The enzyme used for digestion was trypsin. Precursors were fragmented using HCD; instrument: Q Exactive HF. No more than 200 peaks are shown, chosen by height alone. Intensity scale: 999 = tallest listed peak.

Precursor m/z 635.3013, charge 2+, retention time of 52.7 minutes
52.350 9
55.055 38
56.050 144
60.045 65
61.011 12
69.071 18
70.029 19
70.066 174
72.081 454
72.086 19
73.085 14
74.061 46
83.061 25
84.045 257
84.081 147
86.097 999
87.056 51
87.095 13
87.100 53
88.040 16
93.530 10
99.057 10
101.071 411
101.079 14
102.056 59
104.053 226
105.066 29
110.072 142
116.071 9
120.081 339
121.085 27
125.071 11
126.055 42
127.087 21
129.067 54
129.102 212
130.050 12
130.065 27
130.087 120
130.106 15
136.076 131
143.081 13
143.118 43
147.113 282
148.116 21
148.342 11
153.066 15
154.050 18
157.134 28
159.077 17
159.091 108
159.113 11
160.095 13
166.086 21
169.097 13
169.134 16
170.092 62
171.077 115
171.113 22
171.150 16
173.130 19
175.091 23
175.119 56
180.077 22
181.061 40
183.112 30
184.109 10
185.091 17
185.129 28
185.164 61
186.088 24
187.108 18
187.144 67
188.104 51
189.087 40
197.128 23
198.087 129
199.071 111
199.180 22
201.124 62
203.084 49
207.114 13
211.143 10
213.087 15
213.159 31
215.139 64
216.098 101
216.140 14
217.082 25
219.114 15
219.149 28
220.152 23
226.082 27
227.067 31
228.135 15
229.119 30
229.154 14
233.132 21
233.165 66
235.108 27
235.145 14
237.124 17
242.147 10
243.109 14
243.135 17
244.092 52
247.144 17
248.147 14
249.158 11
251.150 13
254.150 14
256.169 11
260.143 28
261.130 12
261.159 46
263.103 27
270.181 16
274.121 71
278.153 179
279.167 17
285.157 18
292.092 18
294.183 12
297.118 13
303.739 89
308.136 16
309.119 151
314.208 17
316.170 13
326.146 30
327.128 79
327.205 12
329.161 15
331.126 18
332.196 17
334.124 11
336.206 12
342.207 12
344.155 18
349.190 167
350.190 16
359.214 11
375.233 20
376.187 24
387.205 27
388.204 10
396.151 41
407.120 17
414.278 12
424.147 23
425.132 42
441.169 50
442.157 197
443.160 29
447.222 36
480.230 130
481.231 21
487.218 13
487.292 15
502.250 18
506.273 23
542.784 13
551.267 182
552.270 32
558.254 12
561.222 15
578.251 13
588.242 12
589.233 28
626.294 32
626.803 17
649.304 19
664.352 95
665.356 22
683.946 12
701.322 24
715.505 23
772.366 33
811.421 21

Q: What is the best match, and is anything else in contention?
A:
  QSQDFLAMAMK, confident

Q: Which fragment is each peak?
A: 60.05 imm S | 84.05 imm Q-NH3 | 84.08 imm K-NH3 | 86.10 imm L/I | 87.10 imm L/I isotope | 88.04 imm D | 101.07 a1 | 104.05 imm M | 120.08 imm F | 121.09 imm F isotope | 129.10 y1-H2O | 130.09 y1-NH3 | 147.11 y1 | 148.12 y1 isotope | 157.13 internal LA-CO | 175.09 internal AM-CO | 185.13 internal LA | 188.10 a2 | 198.09 b2-H2O | 199.07 b2-NH3 | 203.08 internal AM | 216.10 b2 | 233.17 internal FL-CO | 235.11 internal DF-CO | 244.09 internal QD | 260.14 y2-H2O | 261.13 y2-NH3 | 261.16 internal FL | 263.10 internal DF | 274.12 internal AMA | 278.15 y2 | 316.17 internal LAM | 326.15 b3-H2O | 327.13 b3-NH3 | 331.13 internal SQD | 332.20 internal FLA | 334.12 internal MAM | 344.16 b3 | 349.19 y3 | 350.19 y3 isotope | 376.19 internal DFL | 387.21 internal LAMA | 441.17 b4-H2O | 442.16 b4-NH3 | 443.16 b4-NH3 isotope | 447.22 internal DFLA | 480.23 y4 | 481.23 y4 isotope | 551.27 y5 | 552.27 y5 isotope | 588.24 b5-H2O | 626.29 prec-H2O^2 | 664.35 y6 | 665.36 y6 isotope | 701.32 b6-H2O | 772.37 b7-H2O | 811.42 y7